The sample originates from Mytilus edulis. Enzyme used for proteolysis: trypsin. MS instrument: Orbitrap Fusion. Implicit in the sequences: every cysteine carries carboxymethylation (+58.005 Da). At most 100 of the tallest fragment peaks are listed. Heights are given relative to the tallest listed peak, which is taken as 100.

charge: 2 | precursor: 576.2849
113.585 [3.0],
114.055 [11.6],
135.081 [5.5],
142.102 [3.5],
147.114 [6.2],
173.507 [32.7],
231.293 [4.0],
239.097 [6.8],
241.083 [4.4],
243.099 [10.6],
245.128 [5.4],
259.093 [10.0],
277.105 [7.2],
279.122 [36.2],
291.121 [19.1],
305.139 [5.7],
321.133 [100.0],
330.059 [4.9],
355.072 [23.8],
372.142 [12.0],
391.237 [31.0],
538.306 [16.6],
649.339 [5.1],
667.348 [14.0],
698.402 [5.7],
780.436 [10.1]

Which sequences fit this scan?
(+42.01)-AEEIEFPFK
Est. probability: 99%
Runners-up: -

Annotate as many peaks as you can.
147.114 y1, 391.237 y3, 538.306 y4, 667.348 y5, 780.436 y6, 114.055 b1, 243.099 b2, 372.142 b3, 649.339 y5-H2O